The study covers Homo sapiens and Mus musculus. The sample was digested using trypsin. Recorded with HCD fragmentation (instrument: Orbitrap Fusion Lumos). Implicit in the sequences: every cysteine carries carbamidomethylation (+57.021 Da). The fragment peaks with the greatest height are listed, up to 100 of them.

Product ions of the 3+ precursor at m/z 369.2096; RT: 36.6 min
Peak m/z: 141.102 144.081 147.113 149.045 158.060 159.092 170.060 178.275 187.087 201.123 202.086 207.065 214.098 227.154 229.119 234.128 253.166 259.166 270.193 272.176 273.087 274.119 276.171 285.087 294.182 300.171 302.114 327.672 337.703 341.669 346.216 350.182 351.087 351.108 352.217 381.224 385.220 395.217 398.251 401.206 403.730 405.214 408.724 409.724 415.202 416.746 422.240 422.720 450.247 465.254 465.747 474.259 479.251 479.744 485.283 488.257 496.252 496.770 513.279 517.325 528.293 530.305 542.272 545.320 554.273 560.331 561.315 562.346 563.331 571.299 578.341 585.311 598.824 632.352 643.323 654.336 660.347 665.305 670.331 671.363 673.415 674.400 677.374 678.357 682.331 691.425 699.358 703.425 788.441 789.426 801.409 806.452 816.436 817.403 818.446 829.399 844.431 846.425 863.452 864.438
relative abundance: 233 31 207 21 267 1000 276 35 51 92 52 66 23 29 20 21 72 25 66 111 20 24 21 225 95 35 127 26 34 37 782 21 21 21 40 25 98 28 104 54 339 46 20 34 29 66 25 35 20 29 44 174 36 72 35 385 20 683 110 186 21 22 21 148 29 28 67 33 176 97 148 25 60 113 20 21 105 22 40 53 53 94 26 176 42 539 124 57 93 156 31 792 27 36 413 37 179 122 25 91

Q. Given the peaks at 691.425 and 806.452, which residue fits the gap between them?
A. Subtraction gives 115.027, which matches the residue mass of aspartate (D) (115.027).

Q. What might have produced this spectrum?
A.
- IWDLRQFK: 99%

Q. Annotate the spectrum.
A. 147.113 -> y1, 159.092 -> imm(W), 201.123 -> DL-28 internal, 229.119 -> DL internal, 270.193 -> LR internal, 272.176 -> a2, 274.119 -> WD-28 internal, 276.171 -> y2-18, 294.182 -> y2, 300.171 -> b2, 302.114 -> WD internal, 337.703 -> y5-17(2+), 346.216 -> y5(2+), 385.220 -> DLR internal, 395.217 -> y6-17(2+), 398.251 -> LRQ internal, 403.730 -> y6(2+), 405.214 -> y3-17, 415.202 -> b3, 422.240 -> y3, 488.257 -> y7-17(2+), 496.770 -> y7(2+), 513.279 -> DLRQ internal, 545.320 -> LRQF internal, 560.331 -> y4-18, 561.315 -> y4-17, 571.299 -> WDLR internal, 578.341 -> y4, 674.400 -> y5-17, 691.425 -> y5, 788.441 -> y6-18, 789.426 -> y6-17, 806.452 -> y6

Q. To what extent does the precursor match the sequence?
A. Using the theoretical m/z of 369.2099, one obtains an error of -0.9 ppm.

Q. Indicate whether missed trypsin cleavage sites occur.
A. 1: after R5.

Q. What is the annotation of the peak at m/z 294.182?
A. m/z 294.182 corresponds to y2, i.e. the last 2 residues (FK), charge 1+.